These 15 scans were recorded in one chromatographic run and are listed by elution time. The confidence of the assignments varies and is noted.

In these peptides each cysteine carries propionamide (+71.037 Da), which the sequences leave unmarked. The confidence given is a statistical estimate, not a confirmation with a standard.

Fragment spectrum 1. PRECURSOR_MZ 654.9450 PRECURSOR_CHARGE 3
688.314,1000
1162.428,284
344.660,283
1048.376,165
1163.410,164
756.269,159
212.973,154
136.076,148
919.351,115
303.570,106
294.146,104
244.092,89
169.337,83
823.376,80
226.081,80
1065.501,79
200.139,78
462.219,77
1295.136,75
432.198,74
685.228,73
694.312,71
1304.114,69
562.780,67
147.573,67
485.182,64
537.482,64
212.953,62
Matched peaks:
- 462.219: y4
- 688.314: y6
- 344.660: y6(2+)
- 756.269: b7
- 919.351: b8
- 1048.376: b9
- 1162.428: b10
- 226.081: internal EN-18
- 244.092: internal EN
- 136.076: imm(Y)
Proposed peptide: SSEHEN(+0.98)AYENIPEEEGK (0.80)
Precursor neutral mass: 1961.813 Da

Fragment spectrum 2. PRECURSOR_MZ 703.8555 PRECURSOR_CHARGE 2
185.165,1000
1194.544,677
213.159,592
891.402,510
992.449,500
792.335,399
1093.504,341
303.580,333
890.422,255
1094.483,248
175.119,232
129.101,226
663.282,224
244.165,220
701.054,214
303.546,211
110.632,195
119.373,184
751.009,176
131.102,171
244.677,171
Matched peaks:
- 175.119: y1
- 792.335: y6
- 891.402: y7
- 992.449: y8
- 1093.504: y9
- 1194.544: y10
- 213.159: b2
- 185.165: a2
Proposed peptide: VITTTVEETEQ(+0.98)R (0.95)
Precursor mass error: +2.0 ppm | Backbone bonds with an ion: 6 of 11 | Source protein: Epiplakin 1 (EPPK1, A0A3Q1LMV9) | Organism: Bos taurus | Precursor neutral mass: 1405.696 Da | Stretches of unproven order: V1-I2, E7-Q11

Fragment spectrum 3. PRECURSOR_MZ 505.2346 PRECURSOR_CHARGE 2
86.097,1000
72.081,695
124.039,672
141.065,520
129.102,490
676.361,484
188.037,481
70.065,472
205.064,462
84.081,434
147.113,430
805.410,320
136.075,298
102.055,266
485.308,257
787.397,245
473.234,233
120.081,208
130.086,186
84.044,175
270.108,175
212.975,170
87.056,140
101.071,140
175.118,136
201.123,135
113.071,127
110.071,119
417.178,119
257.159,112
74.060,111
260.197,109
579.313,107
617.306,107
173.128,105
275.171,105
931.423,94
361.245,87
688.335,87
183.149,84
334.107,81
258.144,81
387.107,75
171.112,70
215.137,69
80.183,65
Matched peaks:
- 147.113: y1
- 260.197: y2
- 361.245: y3
- 579.313: y4
- 676.361: y5
- 805.410: y6
- 205.064: b2
- 334.107: b3
- 129.102: y1-18
- 130.086: y1-17
- 787.397: y6-18
- 141.065: b2-64
- 270.108: b3-64
- 473.234: precursor-64(2+)
- 417.178: internal PW(+31.99)T
- 70.065: imm(P)
- 74.060: imm(T)
- 84.044: imm(E-18)
- 84.081: imm(K-17)
- 86.097: imm(L/I)
- 102.055: imm(E)
Proposed peptide: GM(+15.99)EPW(+31.99)TLK (0.90)
Precursor mass error: -3.9 ppm | Backbone bonds with an ion: 6 of 7 | Source protein: Electron transfer flavoprotein-ubiquinone oxidoreductase, mitochondrial (ETFDH, Q2KIG0) | Organism: Bos taurus | Precursor neutral mass: 1008.455 Da | Stretches of unproven order: G1-M2

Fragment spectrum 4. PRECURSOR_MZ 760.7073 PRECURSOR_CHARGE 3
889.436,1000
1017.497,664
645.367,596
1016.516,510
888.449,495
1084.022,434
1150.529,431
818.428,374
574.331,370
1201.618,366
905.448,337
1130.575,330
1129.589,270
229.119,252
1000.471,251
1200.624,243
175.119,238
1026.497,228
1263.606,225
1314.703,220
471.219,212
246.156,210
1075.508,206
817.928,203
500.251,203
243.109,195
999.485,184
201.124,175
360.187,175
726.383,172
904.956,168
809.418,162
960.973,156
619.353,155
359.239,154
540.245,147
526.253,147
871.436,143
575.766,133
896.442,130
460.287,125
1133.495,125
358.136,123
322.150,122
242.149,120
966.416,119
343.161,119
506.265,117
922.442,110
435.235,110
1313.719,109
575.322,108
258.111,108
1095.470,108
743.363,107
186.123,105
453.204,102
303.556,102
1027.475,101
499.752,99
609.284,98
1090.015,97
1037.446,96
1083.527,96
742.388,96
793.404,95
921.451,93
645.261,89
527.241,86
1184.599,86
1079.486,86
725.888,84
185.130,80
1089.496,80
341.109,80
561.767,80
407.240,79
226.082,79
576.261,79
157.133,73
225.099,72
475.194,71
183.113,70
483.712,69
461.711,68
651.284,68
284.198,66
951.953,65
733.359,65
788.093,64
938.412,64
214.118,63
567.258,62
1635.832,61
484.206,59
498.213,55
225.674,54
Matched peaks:
- 175.119: y1
- 246.156: y2
- 359.239: y3
- 460.287: y4
- 574.331: y5
- 645.367: y6
- 889.436: y8
- 1017.497: y9
- 1130.575: y10
- 1201.618: y11
- 1314.703: y12
- 726.383: y13(2+)
- 1635.832: y15
- 818.428: y15(2+)
- 905.448: y16(2+)
- 1026.497: y18(2+)
- 1084.022: y19(2+)
- 229.119: b2
- 343.161: b3
- 471.219: b4
- 645.261: b5
- 966.416: b8
- 483.712: b8(2+)
- 1079.486: b9
- 540.245: b9(2+)
- 1150.529: b10
- 575.766: b10(2+)
- 1263.606: b11
- 742.388: y7-18
- 743.363: y7-17
- 871.436: y8-18
- 999.485: y9-18
- 1000.471: y9-17
- 500.251: y9-18(2+)
- 1184.599: y11-17
- 809.418: y15-18(2+)
- 896.442: y16-18(2+)
- 960.973: y17-17(2+)
- 1075.508: y19-17(2+)
- 453.204: b4-18
- 475.194: b8-17(2+)
- 1133.495: b10-17
- 567.258: b10-17(2+)
- 201.124: a2
- 938.412: a8
- 157.133: internal LA-28
- 185.130: internal LA
- 225.099: internal SH
- 242.149: internal IQ
- 243.109: internal NQ
- 258.111: internal QE
- 322.150: internal PSH
- 358.136: internal DNQ
- 435.235: internal PSHL
- 619.353: internal PSHLAI
Proposed peptide: IDNQCPSHLAIQEN(+0.98)ANTLAR (0.95)
Precursor mass error: +1.6 ppm | Backbone bonds with an ion: 17 of 19 | Source protein: Fructose-bisphosphate aldolase B (ALDOB, Q3T0S5) | Organism: Bos taurus | Precursor neutral mass: 2279.100 Da | Stretches of unproven order: P6-S7, E13-N14

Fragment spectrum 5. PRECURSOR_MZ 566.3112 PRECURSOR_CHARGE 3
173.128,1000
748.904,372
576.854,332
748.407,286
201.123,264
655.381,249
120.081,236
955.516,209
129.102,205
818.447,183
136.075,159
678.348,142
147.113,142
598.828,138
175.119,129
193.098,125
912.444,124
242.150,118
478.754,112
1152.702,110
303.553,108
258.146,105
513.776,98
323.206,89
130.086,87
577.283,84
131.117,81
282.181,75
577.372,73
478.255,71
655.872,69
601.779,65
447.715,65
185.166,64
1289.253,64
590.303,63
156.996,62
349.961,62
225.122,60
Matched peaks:
- 175.119: y1
- 655.381: y6
- 818.447: y7
- 955.516: y8
- 478.255: y8(2+)
- 513.776: y9(2+)
- 598.828: y11(2+)
- 748.407: y14(2+)
- 201.123: b2
- 258.146: b3
- 173.128: a2
- 242.150: internal GLA
- 282.181: internal APL
- 136.075: imm(Y)
- 478.754: y8(2+) isotope
- 748.904: y14(2+) isotope
Proposed peptide: SLGELGLAHYQAPLAR isolated at M+1 (0.99)
Backbone bonds with an ion: 8 of 15 | Source protein: Opioid growth factor receptor (OGFR, Q2HJD3) | Organism: Bos taurus | Precursor neutral mass: 1695.912 Da (M+1 peak) | Stretches of unproven order: S1-L2, E4-L5, G6-L7, Q11-A15

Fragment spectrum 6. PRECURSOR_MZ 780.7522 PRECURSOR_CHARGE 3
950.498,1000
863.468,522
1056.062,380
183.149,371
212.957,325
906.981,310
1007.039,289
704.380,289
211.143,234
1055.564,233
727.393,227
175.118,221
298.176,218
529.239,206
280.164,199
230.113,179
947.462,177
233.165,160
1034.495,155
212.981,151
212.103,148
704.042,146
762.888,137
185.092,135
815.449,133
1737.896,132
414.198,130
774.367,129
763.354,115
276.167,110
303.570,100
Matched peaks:
- 863.468: y16(2+)
- 906.981: y17(2+)
- 950.498: y18(2+)
- 1007.039: y19(2+)
- 1055.564: y20(2+)
- 704.042: y20(3+)
- 230.113: b3
- 212.103: b3-18
- 280.164: internal SPL-18
- 298.176: internal SPL
- 704.380: y20(3+) isotope
- 1056.062: y20(2+) isotope
Proposed peptide: AASPLSSPELRPSALQGLSQAMK isolated at M+1 (0.60)
Precursor neutral mass: 2339.235 Da (M+1 peak)

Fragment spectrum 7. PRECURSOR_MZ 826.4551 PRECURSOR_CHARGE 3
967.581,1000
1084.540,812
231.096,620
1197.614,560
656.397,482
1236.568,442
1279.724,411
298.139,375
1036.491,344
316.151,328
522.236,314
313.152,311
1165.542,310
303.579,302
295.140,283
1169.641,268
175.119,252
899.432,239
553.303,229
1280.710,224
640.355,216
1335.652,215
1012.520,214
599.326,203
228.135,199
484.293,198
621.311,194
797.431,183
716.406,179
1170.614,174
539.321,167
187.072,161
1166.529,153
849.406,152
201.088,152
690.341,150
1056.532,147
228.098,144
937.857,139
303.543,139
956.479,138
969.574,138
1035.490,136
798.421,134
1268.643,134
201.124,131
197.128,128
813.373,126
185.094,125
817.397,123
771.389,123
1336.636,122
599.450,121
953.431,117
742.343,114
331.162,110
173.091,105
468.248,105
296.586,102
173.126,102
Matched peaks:
- 656.397: y6
- 967.581: y9
- 484.293: y9(2+)
- 1279.724: y12
- 553.303: b5
- 797.431: b7
- 1084.540: b10
- 1197.614: b11
- 316.151: y3-17
- 539.321: y10-18(2+)
- 295.140: internal PSQ-18
- 298.139: internal PAE
- 313.152: internal PSQ
Proposed peptide: VRPAEPFTGELPSQPTLPILGEK isolated at M+1 (0.90)
Backbone bonds with an ion: 6 of 22 | Source protein: acetyl-CoA carboxylase (ACACB, A0ABI0NPZ4) | Organism: Bos taurus | Precursor neutral mass: 2476.343 Da (M+1 peak) | Stretches of unproven order: V1-E5, P6-F7, T8-E10, P12-Q14, P15-L17, P18-K23

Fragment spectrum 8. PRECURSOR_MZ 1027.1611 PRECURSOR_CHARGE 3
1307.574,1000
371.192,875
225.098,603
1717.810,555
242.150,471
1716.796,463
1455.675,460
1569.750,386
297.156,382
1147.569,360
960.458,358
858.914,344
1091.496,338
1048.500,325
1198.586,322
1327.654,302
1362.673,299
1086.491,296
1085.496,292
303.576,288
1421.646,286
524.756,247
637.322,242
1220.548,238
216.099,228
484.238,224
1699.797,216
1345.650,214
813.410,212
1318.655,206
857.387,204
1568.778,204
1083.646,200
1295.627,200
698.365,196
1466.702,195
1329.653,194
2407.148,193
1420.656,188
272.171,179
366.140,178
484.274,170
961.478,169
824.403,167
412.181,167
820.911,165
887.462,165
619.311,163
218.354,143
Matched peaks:
- 484.238: y4
- 698.365: y6
- 813.410: y7
- 960.458: y8
- 1091.496: y9
- 1220.548: y10
- 1307.574: y11
- 1420.656: y12
- 1716.796: y15
- 858.914: y15(2+)
- 225.098: b2
- 637.322: b6
- 1699.797: y15-17
- 619.311: b6-18
- 1345.650: b13-18
- 297.156: internal PAQ
- 371.192: internal TTPA
- 1717.810: y15 isotope
Proposed peptide: SHPLTTPADEVNTPAQISEMFDTISYSK (0.90)
Precursor mass error: +4.0 ppm | Backbone bonds with an ion: 11 of 27 | Source protein: Alanyl aminopeptidase (Q8MII9) | Organism: Bos taurus | Precursor neutral mass: 3078.461 Da | Stretches of unproven order: S1-H2, P3-T6, P7-T13, P14-Q16, T23-I24, S25-K28

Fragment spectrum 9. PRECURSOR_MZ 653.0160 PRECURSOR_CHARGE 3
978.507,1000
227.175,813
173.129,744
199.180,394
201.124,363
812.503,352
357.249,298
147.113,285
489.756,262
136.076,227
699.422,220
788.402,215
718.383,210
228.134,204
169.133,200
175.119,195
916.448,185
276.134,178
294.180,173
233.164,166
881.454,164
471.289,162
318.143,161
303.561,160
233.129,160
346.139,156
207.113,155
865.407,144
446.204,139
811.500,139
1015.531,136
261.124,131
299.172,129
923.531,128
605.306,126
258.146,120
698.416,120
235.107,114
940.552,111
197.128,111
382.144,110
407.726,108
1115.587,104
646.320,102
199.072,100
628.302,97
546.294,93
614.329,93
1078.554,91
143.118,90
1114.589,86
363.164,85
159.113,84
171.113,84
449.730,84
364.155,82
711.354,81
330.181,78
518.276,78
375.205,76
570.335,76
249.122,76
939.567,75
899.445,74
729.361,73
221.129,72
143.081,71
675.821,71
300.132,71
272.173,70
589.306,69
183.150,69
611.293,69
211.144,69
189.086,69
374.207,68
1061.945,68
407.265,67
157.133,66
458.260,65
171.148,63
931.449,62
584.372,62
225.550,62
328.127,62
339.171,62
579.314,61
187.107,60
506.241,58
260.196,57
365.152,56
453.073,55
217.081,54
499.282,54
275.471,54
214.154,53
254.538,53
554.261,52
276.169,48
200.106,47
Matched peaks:
- 147.113: y1
- 294.180: y2
- 407.265: y3
- 570.335: y4
- 788.402: y6
- 916.448: y7
- 1015.531: y8
- 1114.589: y9
- 201.124: b2
- 258.146: b3
- 499.282: b5
- 646.320: b6
- 276.169: y2-18
- 899.445: y7-17
- 449.730: y7-18(2+)
- 628.302: b6-18
- 173.129: a2
- 471.289: a5
- 299.172: internal GLQ
- 382.144: internal SMY
- 446.204: internal GLQM(+15.99)
- 136.076: imm(Y)
- 1115.587: y9 isotope
Proposed peptide: SLGLQM(+15.99)PVVVQSMYIFK isolated at M+1 (0.99)
Backbone bonds with an ion: 12 of 16 | Source protein: Phytanoyl-CoA dioxygenase domain-containing protein 1 (PHYHD1, Q0IIB1) | Organism: Bos taurus | Precursor neutral mass: 1956.026 Da (M+1 peak) | Stretches of unproven order: S1-L2, L4-Q5, P7-V8, S12-M13

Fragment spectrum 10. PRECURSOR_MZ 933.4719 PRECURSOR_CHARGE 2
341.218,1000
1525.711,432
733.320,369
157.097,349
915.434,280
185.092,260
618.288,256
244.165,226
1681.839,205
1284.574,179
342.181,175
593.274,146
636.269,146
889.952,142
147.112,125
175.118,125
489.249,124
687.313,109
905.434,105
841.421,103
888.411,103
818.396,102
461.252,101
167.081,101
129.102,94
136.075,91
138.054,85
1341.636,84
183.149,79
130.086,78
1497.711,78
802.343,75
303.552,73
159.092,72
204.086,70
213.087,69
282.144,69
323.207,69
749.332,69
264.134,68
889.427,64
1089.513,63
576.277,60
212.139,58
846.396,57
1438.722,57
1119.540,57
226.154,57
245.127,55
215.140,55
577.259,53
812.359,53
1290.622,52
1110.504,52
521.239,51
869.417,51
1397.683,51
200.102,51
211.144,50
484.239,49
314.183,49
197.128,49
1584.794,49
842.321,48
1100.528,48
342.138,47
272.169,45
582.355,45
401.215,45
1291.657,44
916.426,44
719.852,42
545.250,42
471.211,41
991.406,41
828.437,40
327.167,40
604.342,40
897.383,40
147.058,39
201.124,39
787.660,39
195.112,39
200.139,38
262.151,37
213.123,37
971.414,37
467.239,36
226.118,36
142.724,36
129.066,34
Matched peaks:
- 147.112: y1
- 244.165: y2
- 341.218: y3
- 582.355: y5
- 1584.794: y13
- 1681.839: y14
- 841.421: y14(2+)
- 889.952: y15(2+)
- 185.092: b2
- 282.144: b3
- 576.277: b5
- 1284.574: b11
- 1525.711: b13
- 129.102: y1-18
- 130.086: y1-17
- 226.154: y2-18
- 323.207: y3-18
- 167.081: b2-18
- 264.134: b3-18
- 157.097: a2
- 195.112: internal PP
- 197.128: internal LT-18
- 215.140: internal LT
- 226.118: internal QP
- 245.127: internal PF
- 342.181: internal PPF
- 489.249: internal PPFF
Proposed peptide: SPPFFEDLTLDLQPPK with a sodium ion in place of a proton (+21.982 Da); the site is not settled (0.90)
Source protein: Cytoplasmic aconitate hydratase (ACO1, Q0VCU1) | Organism: Bos taurus | Precursor neutral mass: 1864.929 Da

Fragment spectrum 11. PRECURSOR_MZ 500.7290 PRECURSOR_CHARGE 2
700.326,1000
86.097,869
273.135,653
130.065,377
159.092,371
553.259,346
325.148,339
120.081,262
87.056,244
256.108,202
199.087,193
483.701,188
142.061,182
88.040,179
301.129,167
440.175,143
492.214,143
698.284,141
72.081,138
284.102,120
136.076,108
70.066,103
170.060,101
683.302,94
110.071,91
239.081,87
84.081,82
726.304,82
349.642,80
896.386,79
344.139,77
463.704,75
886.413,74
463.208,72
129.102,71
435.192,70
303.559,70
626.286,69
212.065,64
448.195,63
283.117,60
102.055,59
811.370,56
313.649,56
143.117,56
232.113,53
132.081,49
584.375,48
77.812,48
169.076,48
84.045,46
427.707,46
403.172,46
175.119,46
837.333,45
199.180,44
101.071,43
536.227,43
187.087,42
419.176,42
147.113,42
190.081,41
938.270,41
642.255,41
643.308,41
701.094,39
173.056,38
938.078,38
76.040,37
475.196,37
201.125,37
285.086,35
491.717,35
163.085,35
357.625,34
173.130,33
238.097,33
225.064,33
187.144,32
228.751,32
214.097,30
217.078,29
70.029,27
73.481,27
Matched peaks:
- 76.040: y1
- 190.081: y2
- 440.175: y4
- 553.259: y5
- 700.326: y6
- 886.413: y7
- 301.129: b2
- 448.195: b3
- 698.284: b5
- 811.370: b6
- 173.056: y2-17
- 536.227: y5-17
- 683.302: y6-17
- 283.117: b2-18
- 284.102: b2-17
- 87.056: a1
- 273.135: a2
- 491.717: precursor-18(2+)
- 492.214: precursor-17(2+)
- 86.097: imm(L/I)
- 120.081: imm(F)
- 159.092: imm(W)
Proposed peptide: NWFLDLNG plus a sodium ion in place of a proton (+21.982 Da), site not determined (0.90)
Source protein: Glutamyl aminopeptidase (ENPEP, Q32LQ0) | Organism: Bos taurus | Precursor neutral mass: 999.443 Da

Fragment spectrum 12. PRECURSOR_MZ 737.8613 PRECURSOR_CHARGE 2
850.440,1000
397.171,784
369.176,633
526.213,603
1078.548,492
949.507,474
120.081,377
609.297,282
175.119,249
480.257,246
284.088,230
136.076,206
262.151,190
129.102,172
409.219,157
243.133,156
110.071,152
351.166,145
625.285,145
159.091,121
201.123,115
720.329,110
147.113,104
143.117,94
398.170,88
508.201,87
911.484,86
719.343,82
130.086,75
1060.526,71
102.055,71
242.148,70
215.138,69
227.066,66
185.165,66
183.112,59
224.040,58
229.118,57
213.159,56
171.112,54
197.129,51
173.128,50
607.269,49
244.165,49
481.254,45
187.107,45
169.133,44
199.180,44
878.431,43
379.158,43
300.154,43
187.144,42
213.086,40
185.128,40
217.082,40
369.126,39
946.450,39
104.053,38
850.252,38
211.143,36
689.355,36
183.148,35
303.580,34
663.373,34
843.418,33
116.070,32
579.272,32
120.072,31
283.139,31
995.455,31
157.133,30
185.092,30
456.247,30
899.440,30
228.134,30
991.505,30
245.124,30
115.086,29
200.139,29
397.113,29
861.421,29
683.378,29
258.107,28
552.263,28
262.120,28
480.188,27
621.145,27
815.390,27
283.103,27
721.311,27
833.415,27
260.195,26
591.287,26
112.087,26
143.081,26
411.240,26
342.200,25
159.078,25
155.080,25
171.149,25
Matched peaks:
- 175.119: y1
- 262.151: y2
- 409.219: y3
- 480.257: y4
- 609.297: y5
- 369.176: y6(2+)
- 850.440: y7
- 949.507: y8
- 1078.548: y9
- 227.066: b2
- 284.088: b3
- 397.171: b4
- 526.213: b5
- 625.285: b6
- 995.455: b9
- 245.124: y2-17
- 591.287: y5-18
- 719.343: y6-18
- 720.329: y6-17
- 833.415: y7-17
- 379.158: b4-18
- 508.201: b5-18
- 607.269: b6-18
- 102.055: a1
- 143.117: internal GI-28
- 171.112: internal GI
- 185.165: internal VL-28
- 201.123: internal EV-28
- 213.159: internal VL
- 215.138: internal IE-28
- 229.118: internal EV
- 242.148: internal LQ
- 243.133: internal IE
- 258.107: internal QE
- 300.154: internal GIE
- 342.200: internal IEV
- 112.087: imm(R-17)
- 120.081: imm(F)
Proposed peptide: EN(-17.03)GIEVLQEAFSR (0.70)
Precursor neutral mass: 1473.708 Da

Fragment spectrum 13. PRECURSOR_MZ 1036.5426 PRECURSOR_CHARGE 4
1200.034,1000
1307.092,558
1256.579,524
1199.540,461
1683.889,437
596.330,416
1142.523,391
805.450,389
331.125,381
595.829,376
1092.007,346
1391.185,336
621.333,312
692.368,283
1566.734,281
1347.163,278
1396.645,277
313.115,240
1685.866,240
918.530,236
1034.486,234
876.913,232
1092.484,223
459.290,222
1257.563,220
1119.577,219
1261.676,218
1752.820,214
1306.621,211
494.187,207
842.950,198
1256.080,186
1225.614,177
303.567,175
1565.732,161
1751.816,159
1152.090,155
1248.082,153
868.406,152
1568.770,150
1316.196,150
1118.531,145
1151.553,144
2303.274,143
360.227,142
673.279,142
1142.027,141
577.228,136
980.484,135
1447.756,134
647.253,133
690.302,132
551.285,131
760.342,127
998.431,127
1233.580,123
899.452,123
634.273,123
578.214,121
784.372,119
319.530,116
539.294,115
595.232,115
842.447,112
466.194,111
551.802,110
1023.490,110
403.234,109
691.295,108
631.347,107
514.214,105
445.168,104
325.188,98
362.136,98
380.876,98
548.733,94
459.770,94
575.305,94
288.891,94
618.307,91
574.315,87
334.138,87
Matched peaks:
- 360.227: y3
- 459.290: y4
- 574.315: y5
- 1683.889: y14
- 842.447: y14(2+)
- 1347.163: y23(2+)
- 692.368: b7
- 805.450: b8
- 403.234: b8(2+)
- 918.530: b9
- 459.770: b9(2+)
- 595.829: b12(2+)
- 1261.676: b13
- 631.347: b13(2+)
- 1447.756: b15
- 551.802: b11-17(2+)
- 596.330: b12(2+) isotope
- 842.950: y14(2+) isotope
Proposed peptide: LHGGVDILISNAAVSPFFGSLM(+15.99)DVPEEVWDKILDVNVK isolated at M+3 (0.85)
Backbone bonds with an ion: 10 of 37 | Source protein: Dehydrogenase/reductase SDR family member 4 (DHRS4, Q8SPU8) | Organism: Bos taurus | Precursor neutral mass: 4142.141 Da (M+3 peak) | Stretches of unproven order: L1-I7, S10-A12, V14-S15, P16-V24, P25-L33, N36-K38

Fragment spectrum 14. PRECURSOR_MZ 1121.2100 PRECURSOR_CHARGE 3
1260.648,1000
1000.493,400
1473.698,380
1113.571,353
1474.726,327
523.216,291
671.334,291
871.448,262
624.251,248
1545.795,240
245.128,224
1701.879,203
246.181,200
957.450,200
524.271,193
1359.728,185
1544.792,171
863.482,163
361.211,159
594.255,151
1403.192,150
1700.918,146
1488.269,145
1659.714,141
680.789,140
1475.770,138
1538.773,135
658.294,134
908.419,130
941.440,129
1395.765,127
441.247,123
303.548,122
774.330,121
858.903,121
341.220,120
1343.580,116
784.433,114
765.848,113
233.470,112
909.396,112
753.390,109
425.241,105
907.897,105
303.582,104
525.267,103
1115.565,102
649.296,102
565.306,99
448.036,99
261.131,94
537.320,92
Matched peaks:
- 246.181: y2
- 361.211: y3
- 524.271: y4
- 671.334: y5
- 784.433: y6
- 871.448: y7
- 1000.493: y8
- 1113.571: y9
- 1260.648: y10
- 1359.728: y11
- 1544.792: y13
- 1700.918: y15
- 1538.773: y26(2+)
- 594.255: b5
- 1659.714: b14
- 908.419: b16(2+)
- 245.128: internal PF
- 341.220: internal IGVA
- 523.216: internal DPFY
- 1545.795: y13 isotope
Proposed peptide: ADPFYDEQENHSLIGVANVFLESLFYDVK isolated at M+2 (0.55); else ADPFYDEQENHSLIGVAN(+0.98)VFLESLFYDVK isolated at M+1 (0.40)
Source protein: Kinesin family member 13B (KIF13B, A0A3Q1NM85) | Organism: Bos taurus | Precursor neutral mass: 3360.608 Da (M+2 peak)

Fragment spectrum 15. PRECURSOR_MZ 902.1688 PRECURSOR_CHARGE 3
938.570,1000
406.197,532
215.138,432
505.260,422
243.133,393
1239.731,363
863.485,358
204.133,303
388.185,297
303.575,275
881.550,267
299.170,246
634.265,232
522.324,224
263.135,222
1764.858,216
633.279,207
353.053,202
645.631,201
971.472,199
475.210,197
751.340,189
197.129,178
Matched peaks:
- 522.324: y4
- 881.550: y7
- 938.570: y8
- 1239.731: y11
- 243.133: b2
- 406.197: b3
- 505.260: b4
- 388.185: b3-18
- 215.138: a2
Proposed peptide: EIYVITPETFSAISTIGFLVYIVK isolated at M+1 (0.90)
Backbone bonds with an ion: 7 of 23 | Source protein: ATP synthase peripheral stalk subunit b, mitochondrial (ATP5PB, P13619) | Organism: Bos taurus | Precursor neutral mass: 2703.485 Da (M+1 peak) | Stretches of unproven order: E1-I2, I5-I13, S14-I16, F18-V20, Y21-K24

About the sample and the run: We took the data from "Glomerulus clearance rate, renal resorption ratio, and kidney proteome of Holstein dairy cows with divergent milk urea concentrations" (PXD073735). Species sampled: Bos taurus. Sample conditions: strain: German Holstein; material: kidney cortex and medulla; medium: total mixed ration, 15% crude protein. Proteolysis was carried out with trypsin. Instrument | Q Exactive HF.